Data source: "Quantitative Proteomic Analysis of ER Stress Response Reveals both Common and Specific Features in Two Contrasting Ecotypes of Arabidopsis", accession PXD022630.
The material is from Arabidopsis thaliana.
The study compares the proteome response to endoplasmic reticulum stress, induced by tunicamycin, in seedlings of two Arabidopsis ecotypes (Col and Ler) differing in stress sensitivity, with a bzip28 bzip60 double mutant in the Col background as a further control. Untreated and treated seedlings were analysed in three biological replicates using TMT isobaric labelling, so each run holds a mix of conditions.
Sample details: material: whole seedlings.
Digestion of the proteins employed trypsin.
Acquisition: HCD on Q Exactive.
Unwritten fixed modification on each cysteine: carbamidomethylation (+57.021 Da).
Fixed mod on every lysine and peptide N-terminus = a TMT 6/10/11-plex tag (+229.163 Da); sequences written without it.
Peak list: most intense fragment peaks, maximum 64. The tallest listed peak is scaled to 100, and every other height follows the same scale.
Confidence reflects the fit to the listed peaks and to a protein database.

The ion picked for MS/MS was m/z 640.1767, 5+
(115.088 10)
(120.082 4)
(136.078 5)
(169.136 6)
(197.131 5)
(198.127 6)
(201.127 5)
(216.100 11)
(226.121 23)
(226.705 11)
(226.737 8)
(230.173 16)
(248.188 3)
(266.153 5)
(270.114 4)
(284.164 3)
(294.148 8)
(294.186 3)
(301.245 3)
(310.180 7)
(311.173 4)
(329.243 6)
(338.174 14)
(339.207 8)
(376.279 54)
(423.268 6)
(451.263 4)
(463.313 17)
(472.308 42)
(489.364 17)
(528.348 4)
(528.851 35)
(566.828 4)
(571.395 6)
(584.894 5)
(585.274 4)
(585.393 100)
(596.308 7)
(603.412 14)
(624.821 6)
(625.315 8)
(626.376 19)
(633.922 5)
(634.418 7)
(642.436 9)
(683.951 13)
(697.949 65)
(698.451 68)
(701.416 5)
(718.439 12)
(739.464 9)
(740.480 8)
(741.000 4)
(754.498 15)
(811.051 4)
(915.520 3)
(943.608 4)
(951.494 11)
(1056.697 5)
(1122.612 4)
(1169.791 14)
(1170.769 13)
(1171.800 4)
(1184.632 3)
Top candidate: KLQDILPQIISQLGPDNM[+15.9949]DNLK, probability 99%
Mods: oxidation on M18; Molecular formula: C133[13C]12H245N32[15N]3O42S; Monoisotopic mass: 3195.8146 Da; Explained intensity: 72%; Cleavages seen: 13 of 21; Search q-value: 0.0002; Observed mass: 3195.847 Da; Stretches of unproven order: K1-D4, S11-L13, P15-M18
Marked peaks:
y1 376.279
y2 489.364
y3 603.412
y4 718.439
y8²⁺ 596.308
y9²⁺ 624.821
b4 943.608
b4²⁺ 472.308
b5 1056.697
b5²⁺ 528.851
b6 1169.791
b6²⁺ 585.393
b7²⁺ 633.922
b8²⁺ 697.949
b9²⁺ 754.498
b10²⁺ 811.051
y4-NH3 701.416
y6-CH4SO 915.520
y9-CH4SO 1184.632
b4-H2O²⁺ 463.313
PQ-CO internal 198.127
IS internal 201.127
SQ internal 216.100
PQ internal 226.121
GPD internal 270.114
LPQ internal 339.207
cleaved tag 230.173
y9²⁺+i 625.315
b7²⁺+i 634.418
b8²⁺+i 698.451